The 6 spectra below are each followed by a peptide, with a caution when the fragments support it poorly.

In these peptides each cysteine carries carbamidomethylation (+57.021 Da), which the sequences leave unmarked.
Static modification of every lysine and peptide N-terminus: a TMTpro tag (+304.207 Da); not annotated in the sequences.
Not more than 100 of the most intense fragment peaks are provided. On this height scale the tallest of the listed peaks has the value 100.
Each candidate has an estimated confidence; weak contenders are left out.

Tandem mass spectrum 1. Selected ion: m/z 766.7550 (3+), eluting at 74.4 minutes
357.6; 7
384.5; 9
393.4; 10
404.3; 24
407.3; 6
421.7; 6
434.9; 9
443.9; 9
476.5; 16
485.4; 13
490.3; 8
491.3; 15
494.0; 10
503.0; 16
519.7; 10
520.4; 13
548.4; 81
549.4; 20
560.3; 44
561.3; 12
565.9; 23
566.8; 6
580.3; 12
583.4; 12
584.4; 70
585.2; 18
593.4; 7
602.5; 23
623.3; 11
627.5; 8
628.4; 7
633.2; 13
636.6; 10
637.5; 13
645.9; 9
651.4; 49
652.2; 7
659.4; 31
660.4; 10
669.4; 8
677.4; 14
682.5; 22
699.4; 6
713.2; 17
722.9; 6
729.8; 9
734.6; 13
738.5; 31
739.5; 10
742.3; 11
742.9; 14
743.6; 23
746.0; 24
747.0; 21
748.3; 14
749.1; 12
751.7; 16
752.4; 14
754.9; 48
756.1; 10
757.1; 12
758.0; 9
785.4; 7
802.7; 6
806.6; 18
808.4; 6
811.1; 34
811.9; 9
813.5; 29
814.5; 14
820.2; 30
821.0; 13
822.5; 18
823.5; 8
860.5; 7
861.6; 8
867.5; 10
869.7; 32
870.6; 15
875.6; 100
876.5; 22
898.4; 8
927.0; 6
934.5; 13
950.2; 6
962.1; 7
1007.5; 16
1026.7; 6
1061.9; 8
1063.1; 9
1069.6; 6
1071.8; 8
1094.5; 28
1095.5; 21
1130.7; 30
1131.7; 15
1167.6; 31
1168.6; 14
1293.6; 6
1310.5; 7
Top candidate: SHLGNPQEPVQEEPK selected as M+1 98%
Molecular formula: C88[13C]14H163N23[15N]4O32
Calculated mass: 2296.2309 Da
Explained intensity: 34%
Cleavages seen: 8 of 14
Matched peaks: 548.4 y2, 677.4 y3, 806.6 y4, 934.5 y5, 1130.7 y7, 565.9 y7(2+), 742.9 y10(2+), 699.4 b4, 813.5 b5, 407.3 b5(2+), 1167.6 b8, 584.4 b8(2+), 633.2 b9(2+), 682.5 b10(2+), 811.1 b12(2+), 875.6 b13(2+), 549.4 y2 isotope, 814.5 b5 isotope, 1131.7 y7 isotope, 1168.6 b8 isotope

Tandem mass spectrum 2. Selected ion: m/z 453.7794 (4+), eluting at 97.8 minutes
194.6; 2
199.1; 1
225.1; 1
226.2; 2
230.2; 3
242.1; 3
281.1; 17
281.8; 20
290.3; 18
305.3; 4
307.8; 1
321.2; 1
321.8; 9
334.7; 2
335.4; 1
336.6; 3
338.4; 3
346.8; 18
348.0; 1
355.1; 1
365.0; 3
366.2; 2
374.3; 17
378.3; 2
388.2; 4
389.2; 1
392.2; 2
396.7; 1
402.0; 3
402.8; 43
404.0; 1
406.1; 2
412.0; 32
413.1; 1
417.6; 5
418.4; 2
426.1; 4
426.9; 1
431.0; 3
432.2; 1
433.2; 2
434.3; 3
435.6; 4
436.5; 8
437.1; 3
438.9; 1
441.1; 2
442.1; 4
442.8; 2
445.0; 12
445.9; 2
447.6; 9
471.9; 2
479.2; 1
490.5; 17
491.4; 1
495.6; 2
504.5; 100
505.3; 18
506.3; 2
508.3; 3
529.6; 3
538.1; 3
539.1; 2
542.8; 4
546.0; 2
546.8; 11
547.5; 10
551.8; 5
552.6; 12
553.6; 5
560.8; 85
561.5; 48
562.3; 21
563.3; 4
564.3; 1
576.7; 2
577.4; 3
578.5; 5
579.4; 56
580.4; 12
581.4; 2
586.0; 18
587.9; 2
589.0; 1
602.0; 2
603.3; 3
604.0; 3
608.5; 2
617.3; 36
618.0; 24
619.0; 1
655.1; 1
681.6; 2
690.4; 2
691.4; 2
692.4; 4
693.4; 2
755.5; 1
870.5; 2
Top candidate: SLHLDHIIQK 99%
Molecular formula: C70[13C]14H140N18[15N]4O21
Calculated mass: 1811.0914 Da
Mass error: -1.6 ppm
Explained intensity: 49%
Cleavages seen: 6 of 9
Matched peaks: 579.4 y2, 290.3 y2(2+), 692.4 y3, 346.8 y3(2+), 471.9 y5(2+), 586.0 y7(2+), 392.2 b1, 321.8 b3(2+), 870.5 b5, 504.5 b6(2+), 560.8 b7(2+), 374.3 b7(3+), 617.3 b8(2+), 412.0 b8(3+), 580.4 y2 isotope, 693.4 y3 isotope

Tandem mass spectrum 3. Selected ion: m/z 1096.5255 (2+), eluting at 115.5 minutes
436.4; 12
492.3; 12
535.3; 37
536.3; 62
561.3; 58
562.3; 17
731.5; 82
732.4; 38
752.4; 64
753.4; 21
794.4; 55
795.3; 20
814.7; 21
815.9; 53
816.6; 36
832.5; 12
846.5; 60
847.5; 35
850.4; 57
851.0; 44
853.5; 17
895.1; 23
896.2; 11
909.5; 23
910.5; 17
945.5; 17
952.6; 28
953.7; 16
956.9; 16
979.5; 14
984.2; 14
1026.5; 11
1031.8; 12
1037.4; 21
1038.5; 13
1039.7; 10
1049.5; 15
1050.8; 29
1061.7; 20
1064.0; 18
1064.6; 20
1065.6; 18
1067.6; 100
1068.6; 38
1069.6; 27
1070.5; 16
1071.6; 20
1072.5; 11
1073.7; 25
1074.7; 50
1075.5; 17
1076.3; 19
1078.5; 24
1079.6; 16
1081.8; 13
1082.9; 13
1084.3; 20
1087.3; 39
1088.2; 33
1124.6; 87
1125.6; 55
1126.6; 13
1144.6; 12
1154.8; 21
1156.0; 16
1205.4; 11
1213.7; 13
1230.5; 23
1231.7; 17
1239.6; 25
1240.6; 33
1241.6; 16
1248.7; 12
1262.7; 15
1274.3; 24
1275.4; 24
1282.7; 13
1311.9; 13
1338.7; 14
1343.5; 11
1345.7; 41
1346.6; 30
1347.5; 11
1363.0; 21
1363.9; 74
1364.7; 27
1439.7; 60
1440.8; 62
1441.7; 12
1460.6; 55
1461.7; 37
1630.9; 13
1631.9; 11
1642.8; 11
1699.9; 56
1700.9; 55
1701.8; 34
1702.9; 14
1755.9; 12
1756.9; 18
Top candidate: MNSDTVDYDDACLIVR selected as M+1 99%
Molecular formula: C85[13C]7H148N22[15N]2O33S2
Calculated mass: 2190.0258 Da
Explained intensity: 39%
Cleavages seen: 8 of 15
Matched peaks: 731.5 y6, 846.5 y7, 1124.6 y9, 1239.6 y10, 1338.7 y11, 1439.7 y12, 1755.9 y15, 436.4 b1, 752.4 b4, 853.5 b5, 952.6 b6, 1067.6 b7, 1230.5 b8, 1345.7 b9, 1460.6 b10, 1049.5 b7-H2O, 1213.7 b8-NH3, 1087.3 precursor-H2O(2+), 732.4 y6 isotope, 753.4 b4 isotope, 847.5 y7 isotope, 953.7 b6 isotope, 1068.6 b7 isotope, 1125.6 y9 isotope, 1231.7 b8 isotope, 1346.6 b9 isotope, 1440.8 y12 isotope, 1461.7 b10 isotope

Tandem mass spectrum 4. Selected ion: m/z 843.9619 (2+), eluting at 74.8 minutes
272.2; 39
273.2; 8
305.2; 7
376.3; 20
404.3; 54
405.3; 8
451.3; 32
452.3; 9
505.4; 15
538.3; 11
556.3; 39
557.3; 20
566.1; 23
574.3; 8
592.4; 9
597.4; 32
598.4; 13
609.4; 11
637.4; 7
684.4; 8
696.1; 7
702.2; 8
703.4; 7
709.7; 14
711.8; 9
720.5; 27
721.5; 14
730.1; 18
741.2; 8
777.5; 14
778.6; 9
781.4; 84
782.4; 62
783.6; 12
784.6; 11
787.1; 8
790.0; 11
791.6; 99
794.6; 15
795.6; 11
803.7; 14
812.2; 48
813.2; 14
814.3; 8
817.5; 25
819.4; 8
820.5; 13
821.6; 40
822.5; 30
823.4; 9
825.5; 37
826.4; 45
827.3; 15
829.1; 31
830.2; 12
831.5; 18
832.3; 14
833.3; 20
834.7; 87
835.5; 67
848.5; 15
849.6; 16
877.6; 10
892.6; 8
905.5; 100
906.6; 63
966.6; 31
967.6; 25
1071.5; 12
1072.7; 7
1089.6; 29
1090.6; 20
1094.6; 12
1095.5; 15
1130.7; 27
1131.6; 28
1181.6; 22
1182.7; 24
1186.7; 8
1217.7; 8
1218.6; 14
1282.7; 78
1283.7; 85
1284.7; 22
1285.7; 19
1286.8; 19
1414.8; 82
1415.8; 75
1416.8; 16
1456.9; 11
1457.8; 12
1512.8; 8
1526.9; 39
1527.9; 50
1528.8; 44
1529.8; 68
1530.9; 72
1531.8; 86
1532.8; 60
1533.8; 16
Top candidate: VTSQGQPSPVEPR selected as M+1 98%
Molecular formula: C66[13C]7H121N19[15N]2O24
Calculated mass: 1684.9069 Da
Explained intensity: 35%
Cleavages seen: 10 of 12
Matched peaks: 272.2 y2, 597.4 y5, 684.4 y6, 781.4 y7, 966.6 y9, 1094.6 y10, 1181.6 y11, 1282.7 y12, 404.3 b1, 505.4 b2, 592.4 b3, 720.5 b4, 777.5 b5, 905.5 b6, 1089.6 b8, 1186.7 b9, 1414.8 b11, 574.3 b3-H2O, 703.4 b4-NH3, 376.3 a1, 877.6 a6, 834.7 precursor-H2O(2+), 405.3 b1 isotope, 598.4 y5 isotope, 721.5 b4 isotope, 906.6 b6 isotope, 1090.6 b8 isotope, 1415.8 b11 isotope

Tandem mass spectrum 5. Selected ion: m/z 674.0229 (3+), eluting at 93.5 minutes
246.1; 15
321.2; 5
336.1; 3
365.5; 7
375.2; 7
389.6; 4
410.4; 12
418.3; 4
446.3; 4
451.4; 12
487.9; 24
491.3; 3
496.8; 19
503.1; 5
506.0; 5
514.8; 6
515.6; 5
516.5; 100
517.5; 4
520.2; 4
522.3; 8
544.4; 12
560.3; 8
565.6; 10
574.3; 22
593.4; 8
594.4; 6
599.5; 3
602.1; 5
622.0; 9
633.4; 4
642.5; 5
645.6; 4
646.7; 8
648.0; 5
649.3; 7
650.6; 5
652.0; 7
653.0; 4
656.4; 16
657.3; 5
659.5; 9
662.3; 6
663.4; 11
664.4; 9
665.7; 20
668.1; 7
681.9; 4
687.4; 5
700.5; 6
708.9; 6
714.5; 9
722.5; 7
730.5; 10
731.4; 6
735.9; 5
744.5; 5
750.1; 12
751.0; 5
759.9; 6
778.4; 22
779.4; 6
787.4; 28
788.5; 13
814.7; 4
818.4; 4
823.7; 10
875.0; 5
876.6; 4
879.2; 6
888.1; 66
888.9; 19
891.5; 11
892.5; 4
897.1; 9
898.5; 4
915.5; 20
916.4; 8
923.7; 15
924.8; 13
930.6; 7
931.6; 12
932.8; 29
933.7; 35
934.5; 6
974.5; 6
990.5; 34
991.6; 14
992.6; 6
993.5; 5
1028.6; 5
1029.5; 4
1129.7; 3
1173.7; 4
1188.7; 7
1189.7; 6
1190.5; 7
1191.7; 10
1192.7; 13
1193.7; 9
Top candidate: SQEEITLQGHAFEAR 99%
Molecular formula: C81[13C]7H139N23[15N]2O29
Calculated mass: 2019.0346 Da
Mass error: +6.1 ppm
Explained intensity: 32%
Cleavages seen: 13 of 14
Matched peaks: 246.1 y2, 375.2 y3, 522.3 y4, 593.4 y5, 730.5 y6, 787.4 y7, 915.5 y8, 1028.6 y9, 514.8 y9(2+), 1129.7 y10, 565.6 y10(2+), 622.0 y11(2+), 520.2 b2, 649.3 b3, 778.4 b4, 891.5 b5, 714.5 b10(2+), 750.1 b11(2+), 823.7 b12(2+), 888.1 b13(2+), 923.7 b14(2+), 974.5 b6-H2O, 544.4 b7-H2O(2+), 731.4 y6 isotope, 779.4 b4 isotope, 788.5 y7 isotope, 892.5 b5 isotope, 916.4 y8 isotope

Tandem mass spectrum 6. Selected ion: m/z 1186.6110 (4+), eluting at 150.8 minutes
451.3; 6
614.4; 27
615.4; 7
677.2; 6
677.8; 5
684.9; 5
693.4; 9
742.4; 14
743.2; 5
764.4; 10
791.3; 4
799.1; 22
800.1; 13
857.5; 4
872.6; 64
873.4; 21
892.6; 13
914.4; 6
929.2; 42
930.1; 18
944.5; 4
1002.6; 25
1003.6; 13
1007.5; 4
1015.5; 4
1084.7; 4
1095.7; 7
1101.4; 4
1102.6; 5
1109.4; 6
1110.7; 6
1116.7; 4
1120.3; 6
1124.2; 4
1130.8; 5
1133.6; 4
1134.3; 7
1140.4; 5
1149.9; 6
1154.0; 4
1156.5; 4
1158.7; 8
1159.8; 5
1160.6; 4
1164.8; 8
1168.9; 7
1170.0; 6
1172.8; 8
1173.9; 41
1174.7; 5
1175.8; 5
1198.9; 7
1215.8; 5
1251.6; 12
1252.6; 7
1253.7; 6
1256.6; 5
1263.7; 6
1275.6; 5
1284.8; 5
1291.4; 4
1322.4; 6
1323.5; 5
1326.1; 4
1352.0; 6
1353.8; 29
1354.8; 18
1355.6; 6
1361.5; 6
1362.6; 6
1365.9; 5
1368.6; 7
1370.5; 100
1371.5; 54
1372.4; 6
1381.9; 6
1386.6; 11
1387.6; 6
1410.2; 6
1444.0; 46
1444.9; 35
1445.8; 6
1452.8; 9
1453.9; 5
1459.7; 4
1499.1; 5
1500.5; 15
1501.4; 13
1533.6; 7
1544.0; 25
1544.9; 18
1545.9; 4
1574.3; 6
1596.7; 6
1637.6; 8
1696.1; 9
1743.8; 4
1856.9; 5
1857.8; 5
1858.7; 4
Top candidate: ECVAQGCCVDLFLFPNQYVDVATLSVVPQLTGGSVYK selected as M+1 55%; else ECVAQGCCVDLFLFPN(deam)QYVDVATLSVVPQLTGGSVYK 10%; else ECVAQGCCVDLFLFPNQYVDVATLSVVPQ(deam)LTGGSVYK 10%; else another sequence or form 25%
Matched peaks for the leading candidate: 451.3 y1, 614.4 y2, 857.5 y5, 1015.5 y7, 1353.8 y10, 1452.8 y11, 1370.5 y23(2+), 1444.0 y24(2+), 1500.5 y25(2+), 693.4 b3, 764.4 b4, 892.6 b5, 1109.4 b7, 1368.6 b9, 742.4 b10(2+), 1596.7 b11, 799.1 b11(2+), 1743.8 b12, 872.6 b12(2+), 1856.9 b13, 929.2 b13(2+), 1002.6 b14(2+), 1410.2 b21(2+), 1544.0 b24-H2O(2+), 615.4 y2 isotope, 1354.8 y10 isotope, 1453.9 y11 isotope, 1857.8 b13 isotope

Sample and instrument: This one is from Homo sapiens. Experimental condition: strain: HEK293A; material: cells; extract: streptavidin pulldown of biotinylated proteins; multiplexed conditions: Galphaq(Q209L)-TurboID, Galphaq(wild type)-TurboID, TurboID-CaaX control. Protease for the digest: trypsin. The peptide ions were fragmented by CID; the mass spectrometer was Orbitrap Fusion. Fragment masses are of low resolution, good to about 0.5 m/z.